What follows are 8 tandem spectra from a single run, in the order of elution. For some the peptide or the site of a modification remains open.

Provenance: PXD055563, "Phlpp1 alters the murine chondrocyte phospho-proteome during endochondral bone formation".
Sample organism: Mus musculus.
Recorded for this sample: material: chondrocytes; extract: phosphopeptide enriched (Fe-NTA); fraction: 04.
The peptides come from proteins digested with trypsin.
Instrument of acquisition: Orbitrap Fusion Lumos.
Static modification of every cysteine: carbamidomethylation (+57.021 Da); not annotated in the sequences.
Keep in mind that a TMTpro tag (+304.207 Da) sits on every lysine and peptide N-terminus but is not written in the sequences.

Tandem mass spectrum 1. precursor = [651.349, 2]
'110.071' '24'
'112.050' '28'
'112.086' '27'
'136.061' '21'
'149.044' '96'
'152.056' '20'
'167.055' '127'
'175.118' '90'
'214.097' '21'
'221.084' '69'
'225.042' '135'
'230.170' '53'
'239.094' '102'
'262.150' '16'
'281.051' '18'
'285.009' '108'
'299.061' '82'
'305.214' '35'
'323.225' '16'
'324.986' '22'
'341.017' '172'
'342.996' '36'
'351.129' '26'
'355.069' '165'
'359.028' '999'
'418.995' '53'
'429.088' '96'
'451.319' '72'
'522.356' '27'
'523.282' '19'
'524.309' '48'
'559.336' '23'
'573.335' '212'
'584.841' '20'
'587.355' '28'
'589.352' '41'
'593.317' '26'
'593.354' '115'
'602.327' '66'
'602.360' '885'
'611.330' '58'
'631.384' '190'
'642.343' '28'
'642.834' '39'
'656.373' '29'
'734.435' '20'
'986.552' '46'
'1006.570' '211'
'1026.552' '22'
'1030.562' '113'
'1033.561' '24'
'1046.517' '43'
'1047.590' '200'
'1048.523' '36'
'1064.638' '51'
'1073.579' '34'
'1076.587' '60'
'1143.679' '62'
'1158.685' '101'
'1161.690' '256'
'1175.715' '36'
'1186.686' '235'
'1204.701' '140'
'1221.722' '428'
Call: SRT(ph)PLTSR
Match confidence: 80%
Competing matches: S(ph)RTPLTSR 15%
The site of the modification is ambiguous.
Marked peaks (top candidate): imm R-NH3 = 112.09; y1 = 175.12; y2 = 262.15; whole tag = 305.21; y5 = 573.34; precursor-H3PO4++ = 602.36; b3-H3PO4 = 631.38; precursor-H2O++ = 642.34; precursor-NH3++ = 642.83; y6-H3PO4 = 656.37

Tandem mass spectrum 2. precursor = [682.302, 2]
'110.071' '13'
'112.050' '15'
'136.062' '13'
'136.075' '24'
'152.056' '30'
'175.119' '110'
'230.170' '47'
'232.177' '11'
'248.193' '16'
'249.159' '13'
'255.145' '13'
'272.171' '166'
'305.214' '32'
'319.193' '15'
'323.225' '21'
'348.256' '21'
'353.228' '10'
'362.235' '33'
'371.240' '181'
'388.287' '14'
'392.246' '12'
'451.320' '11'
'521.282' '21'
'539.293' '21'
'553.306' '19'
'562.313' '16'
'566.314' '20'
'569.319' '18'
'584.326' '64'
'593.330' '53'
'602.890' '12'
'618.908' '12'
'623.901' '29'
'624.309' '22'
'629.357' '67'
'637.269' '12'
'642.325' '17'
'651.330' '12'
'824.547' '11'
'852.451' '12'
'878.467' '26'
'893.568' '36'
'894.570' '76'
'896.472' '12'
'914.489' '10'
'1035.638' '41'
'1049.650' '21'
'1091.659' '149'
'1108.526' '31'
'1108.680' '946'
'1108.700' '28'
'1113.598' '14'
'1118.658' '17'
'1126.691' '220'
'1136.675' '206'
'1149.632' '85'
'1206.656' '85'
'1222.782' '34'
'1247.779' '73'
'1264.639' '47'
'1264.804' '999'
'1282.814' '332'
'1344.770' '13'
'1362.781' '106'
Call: GPTS(ph)PST(ph)PR
Match confidence: 65%
Competing matches: GPTS(ph)PS(ph)TPR 10%; GPT(ph)SPST(ph)PR 10%
The site of the modification is ambiguous.
Marked peaks (top candidate): y1 = 175.12; y2-NH3 = 255.15; y2 = 272.17; whole tag = 305.21; b1 = 362.24; y5-H3PO4 = 539.29; b4-H3PO4 = 629.36; y5 = 637.27

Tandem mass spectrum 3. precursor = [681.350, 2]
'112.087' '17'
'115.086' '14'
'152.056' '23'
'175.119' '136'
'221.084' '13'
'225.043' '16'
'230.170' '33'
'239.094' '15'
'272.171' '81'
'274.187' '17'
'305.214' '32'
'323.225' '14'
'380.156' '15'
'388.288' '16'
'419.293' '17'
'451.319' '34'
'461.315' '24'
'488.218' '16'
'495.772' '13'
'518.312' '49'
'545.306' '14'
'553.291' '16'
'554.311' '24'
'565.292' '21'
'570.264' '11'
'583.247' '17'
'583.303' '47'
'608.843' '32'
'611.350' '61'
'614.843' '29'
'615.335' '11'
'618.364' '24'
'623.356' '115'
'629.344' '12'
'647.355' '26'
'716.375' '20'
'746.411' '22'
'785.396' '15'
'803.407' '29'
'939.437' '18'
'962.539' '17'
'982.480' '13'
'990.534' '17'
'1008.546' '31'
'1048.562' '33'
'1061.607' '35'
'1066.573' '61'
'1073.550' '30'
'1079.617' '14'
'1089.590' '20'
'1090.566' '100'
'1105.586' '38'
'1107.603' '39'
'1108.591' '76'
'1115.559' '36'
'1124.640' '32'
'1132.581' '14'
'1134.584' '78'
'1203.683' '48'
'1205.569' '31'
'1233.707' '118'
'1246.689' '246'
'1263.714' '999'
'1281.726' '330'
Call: RSS(ph)EMLVR
Match confidence: 70%
Competing matches: RS(ph)SEMLVR 15%
The site of the modification is ambiguous.
Marked peaks (top candidate): imm R-NH3 = 112.09; y1 = 175.12; y2 = 274.19; whole tag = 305.21; b1 = 461.32; b5++ = 488.22; b6-H3PO4++ = 495.77; y4 = 518.31; b7-H3PO4++ = 545.31; y5-H2O = 629.34; y5 = 647.36; y6-H3PO4 = 716.38; b4-H3PO4 = 746.41; y7-H3PO4 = 803.41; b6-H3PO4 = 990.53

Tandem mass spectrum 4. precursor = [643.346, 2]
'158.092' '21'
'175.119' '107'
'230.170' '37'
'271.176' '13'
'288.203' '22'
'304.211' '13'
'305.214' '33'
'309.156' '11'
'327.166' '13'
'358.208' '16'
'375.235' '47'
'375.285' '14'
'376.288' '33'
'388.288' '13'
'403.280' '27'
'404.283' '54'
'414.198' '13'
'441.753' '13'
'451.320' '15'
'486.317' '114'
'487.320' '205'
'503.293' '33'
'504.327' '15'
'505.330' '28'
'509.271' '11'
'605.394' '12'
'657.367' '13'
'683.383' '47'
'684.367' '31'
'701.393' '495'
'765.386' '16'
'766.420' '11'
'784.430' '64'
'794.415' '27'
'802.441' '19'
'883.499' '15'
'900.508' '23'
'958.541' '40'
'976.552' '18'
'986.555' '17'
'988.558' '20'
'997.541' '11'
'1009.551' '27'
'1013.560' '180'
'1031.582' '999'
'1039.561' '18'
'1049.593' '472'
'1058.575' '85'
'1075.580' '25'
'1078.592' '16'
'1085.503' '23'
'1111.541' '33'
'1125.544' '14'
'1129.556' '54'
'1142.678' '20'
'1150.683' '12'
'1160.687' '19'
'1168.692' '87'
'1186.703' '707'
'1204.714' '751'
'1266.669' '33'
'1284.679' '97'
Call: VT(ph)PTQSLR
Match confidence: 99%
Competing matches: none
Chemical formula: C46[13C]7H94N13[15N]2O19P; Bond coverage: 6 of 7; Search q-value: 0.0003
Marked peaks: y1-NH3 = 158.09; y1 = 175.12; y2-NH3 = 271.18; y2 = 288.20; whole tag = 305.21; internal-PTQ-H2O = 309.16; internal-PTQ = 327.17; y3-NH3 = 358.21; y3 = 375.24; a1 = 376.29; b1 = 404.28; internal-PTQS = 414.20; b2-H3PO4 = 487.32; y4 = 503.29; y6-H2O = 683.38; y6-NH3 = 684.37; y6 = 701.39; b4-H2O = 765.39; y7-H3PO4 = 784.43; b6-H3PO4 = 900.51

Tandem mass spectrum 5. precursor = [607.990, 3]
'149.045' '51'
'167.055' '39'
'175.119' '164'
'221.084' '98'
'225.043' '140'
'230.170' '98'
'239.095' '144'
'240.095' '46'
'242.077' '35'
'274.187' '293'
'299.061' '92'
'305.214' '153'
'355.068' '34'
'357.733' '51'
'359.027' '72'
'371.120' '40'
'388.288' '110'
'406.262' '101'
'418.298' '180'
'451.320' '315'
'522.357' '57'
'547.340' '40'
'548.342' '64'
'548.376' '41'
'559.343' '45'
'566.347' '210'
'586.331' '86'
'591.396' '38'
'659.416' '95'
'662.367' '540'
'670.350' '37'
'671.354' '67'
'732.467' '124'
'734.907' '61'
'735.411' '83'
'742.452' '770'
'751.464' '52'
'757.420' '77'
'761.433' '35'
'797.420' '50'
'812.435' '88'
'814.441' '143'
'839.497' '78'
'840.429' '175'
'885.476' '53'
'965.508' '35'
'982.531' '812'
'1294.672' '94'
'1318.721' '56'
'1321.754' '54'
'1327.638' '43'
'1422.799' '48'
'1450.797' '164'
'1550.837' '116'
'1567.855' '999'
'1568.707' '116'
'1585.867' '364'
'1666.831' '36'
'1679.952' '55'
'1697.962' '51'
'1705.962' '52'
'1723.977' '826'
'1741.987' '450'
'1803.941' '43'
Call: TPRT(ph)PAGPSLGEVR
Match confidence: 99%
Competing matches: none
Chemical formula: C69[13C]7H130N21[15N]2O26P; Bond coverage: 8 of 13; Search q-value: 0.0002
Marked peaks: y1 = 175.12; y2 = 274.19; whole tag = 305.21; b1 = 406.26; b3 = 659.42; b4-H3PO4 = 742.45; y7 = 757.42; y8-NH3 = 797.42; a4 = 812.44; y8 = 814.44; b5-H3PO4 = 839.50; b4 = 840.43; y9 = 885.48; y10-NH3 = 965.51; y10 = 982.53; y13-H3PO4 = 1318.72; b11-H3PO4 = 1321.75; b12-H3PO4 = 1450.80

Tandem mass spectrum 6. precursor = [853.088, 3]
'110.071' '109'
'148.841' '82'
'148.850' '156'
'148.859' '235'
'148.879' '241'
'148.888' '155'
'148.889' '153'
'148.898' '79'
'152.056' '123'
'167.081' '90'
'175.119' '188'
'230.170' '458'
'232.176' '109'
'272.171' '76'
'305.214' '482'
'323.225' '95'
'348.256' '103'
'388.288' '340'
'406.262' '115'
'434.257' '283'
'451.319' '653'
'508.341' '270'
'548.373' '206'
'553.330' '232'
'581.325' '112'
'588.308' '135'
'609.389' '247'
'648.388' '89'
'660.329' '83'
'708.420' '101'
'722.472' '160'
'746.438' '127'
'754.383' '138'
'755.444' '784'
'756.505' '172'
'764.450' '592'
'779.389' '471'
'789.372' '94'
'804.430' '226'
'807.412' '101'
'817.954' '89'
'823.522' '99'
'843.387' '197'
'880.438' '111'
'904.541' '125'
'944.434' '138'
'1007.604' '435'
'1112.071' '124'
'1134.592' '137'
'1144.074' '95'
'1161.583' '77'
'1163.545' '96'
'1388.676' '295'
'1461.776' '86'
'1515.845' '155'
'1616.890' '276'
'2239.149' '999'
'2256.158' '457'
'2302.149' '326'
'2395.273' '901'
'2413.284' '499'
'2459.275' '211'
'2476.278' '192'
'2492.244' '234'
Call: EFM(ox)DTPGERS(ph)PSTLTGK
Match confidence: 98%
Competing matches: none
Chemical formula: C94[13C]14H176N23[15N]4O39PS; Bond coverage: 10 of 16; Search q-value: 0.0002
Marked peaks: whole tag = 305.21; a1 = 406.26; b1 = 434.26; y1 = 451.32; y2 = 508.34; a2 = 553.33; b2 = 581.33; y3 = 609.39; y4 = 722.47; b4-CH4SO = 779.39; y12++ = 807.41; y5 = 823.52; b4 = 843.39; b5-CH4SO = 880.44; b5 = 944.43; y7 = 1007.60; b8-CH4SO = 1163.55; y12-H3PO4 = 1515.85; y13-H3PO4 = 1616.89

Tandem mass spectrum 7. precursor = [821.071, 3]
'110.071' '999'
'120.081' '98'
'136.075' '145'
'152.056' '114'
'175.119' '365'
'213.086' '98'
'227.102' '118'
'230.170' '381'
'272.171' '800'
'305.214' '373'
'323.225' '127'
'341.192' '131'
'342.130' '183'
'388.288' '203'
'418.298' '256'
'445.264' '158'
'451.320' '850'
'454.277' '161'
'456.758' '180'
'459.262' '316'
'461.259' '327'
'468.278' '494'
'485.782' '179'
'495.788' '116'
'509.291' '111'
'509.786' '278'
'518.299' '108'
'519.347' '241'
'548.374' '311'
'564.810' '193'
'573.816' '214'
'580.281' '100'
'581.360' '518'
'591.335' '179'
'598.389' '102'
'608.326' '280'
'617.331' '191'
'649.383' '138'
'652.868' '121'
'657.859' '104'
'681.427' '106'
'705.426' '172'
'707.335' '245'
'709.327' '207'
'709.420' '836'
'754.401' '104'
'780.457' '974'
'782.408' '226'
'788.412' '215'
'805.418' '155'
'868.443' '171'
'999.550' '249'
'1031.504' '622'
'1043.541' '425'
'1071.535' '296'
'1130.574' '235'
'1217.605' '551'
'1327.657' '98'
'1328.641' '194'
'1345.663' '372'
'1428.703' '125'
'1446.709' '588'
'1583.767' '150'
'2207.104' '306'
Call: YLQAHTQSVYNYHLS(ph)PR
Match confidence: 99%
Competing matches: none
Chemical formula: C102[13C]7H163N28[15N]2O33P; Bond coverage: 11 of 16
Marked peaks: imm H = 110.07; imm Y = 136.08; y1 = 175.12; y2 = 272.17; whole tag = 305.21; y3-H3PO4 = 341.19; y4-H3PO4 = 454.28; b5++ = 459.26; b1 = 468.28; b6++ = 509.79; b7-H2O++ = 564.81; b7++ = 573.82; b2 = 581.36; y5-H3PO4 = 591.34; b8-H2O++ = 608.33; b8++ = 617.33; b9-H2O++ = 657.86; a3 = 681.43; b3 = 709.42; y6-H3PO4 = 754.40; b4 = 780.46; precursor-H3PO4+++ = 788.41; b11++ = 805.42; y7-H3PO4 = 868.44; y8-H3PO4 = 1031.50; y9-H3PO4 = 1130.57; y10-H3PO4 = 1217.61; y11-H3PO4 = 1345.66; y12-H3PO4 = 1446.71; y13-H3PO4 = 1583.77

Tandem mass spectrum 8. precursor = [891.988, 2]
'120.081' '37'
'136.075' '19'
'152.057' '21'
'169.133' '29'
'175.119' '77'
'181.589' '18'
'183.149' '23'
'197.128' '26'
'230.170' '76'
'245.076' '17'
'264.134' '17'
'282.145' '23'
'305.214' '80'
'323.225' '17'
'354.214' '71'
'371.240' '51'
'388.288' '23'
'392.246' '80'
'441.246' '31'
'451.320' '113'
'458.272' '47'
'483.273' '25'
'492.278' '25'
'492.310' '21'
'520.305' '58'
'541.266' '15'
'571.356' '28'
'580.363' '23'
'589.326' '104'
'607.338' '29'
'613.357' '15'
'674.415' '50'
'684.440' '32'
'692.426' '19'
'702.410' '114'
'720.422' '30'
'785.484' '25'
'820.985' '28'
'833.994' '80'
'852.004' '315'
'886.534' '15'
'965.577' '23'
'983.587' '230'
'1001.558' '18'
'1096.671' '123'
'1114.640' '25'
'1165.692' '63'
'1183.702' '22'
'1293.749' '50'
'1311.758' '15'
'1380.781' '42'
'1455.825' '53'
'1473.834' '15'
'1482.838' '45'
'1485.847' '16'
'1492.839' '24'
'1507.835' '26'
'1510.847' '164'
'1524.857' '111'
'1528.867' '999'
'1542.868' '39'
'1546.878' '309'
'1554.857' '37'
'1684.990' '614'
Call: SQS(ph)LPTTLLSPVR
Match confidence: 98%
Competing matches: none
Chemical formula: C69[13C]7H133N18[15N]2O26P; Bond coverage: 11 of 12
Marked peaks: y1 = 175.12; whole tag = 305.21; y3-NH3 = 354.21; y3 = 371.24; b1 = 392.25; y4-NH3 = 441.25; y4 = 458.27; a2 = 492.31; b2 = 520.31; y5 = 571.36; b3-H3PO4 = 589.33; internal-PTTLLS = 613.36; y6 = 684.44; b4-H3PO4 = 702.41; y7 = 785.48; y8 = 886.53; y9-H2O = 965.58; y9 = 983.59; b7-H3PO4 = 1001.56; y10 = 1096.67; b8-H3PO4 = 1114.64; y11-H3PO4 = 1165.69; y12-H3PO4 = 1293.75